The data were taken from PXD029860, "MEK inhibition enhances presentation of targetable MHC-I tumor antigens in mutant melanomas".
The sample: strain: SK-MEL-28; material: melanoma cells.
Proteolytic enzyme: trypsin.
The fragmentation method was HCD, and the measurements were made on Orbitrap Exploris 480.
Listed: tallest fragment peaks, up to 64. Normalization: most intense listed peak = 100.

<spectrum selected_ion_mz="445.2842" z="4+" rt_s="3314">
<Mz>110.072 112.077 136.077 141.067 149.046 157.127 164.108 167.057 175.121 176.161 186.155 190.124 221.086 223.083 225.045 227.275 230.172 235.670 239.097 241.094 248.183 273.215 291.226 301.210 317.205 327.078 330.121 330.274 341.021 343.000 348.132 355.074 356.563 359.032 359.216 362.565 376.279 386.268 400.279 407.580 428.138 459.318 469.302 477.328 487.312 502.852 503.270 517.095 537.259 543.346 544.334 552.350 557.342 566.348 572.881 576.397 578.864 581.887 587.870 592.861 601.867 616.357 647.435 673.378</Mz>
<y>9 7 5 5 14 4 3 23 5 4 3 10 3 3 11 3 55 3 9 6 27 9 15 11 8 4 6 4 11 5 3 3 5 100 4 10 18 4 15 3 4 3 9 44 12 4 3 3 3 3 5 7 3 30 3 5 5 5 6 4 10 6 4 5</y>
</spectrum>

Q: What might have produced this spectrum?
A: [TMT6plex]-AVSEGTK[TMT6plex]AVTK[TMT6plex]
Estimated confidence: 0.99

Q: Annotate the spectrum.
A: 376.28: y1 | 477.33: y2 | 576.40: y3 | 647.44: y4 | 502.85: y5^2 | 581.89: y7^2 | 301.21: b1 | 400.28: b2 | 487.31: b3 | 616.36: b4 | 673.38: b5 | 566.35: b7^2 | 601.87: b8^2 | 572.88: y7-H2O^2 | 469.30: b3-H2O | 557.34: b7-H2O^2 | 592.86: b8-H2O^2 | 273.22: a1 | 459.32: a3 | 230.17: cleaved tag

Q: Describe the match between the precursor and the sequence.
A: Calculated m/z: 445.2802; error: +8.9 ppm.

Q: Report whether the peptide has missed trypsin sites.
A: The peptide has 1, after K7.

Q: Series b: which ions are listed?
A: b1, b2, b3, b4, b5, b7 and b8.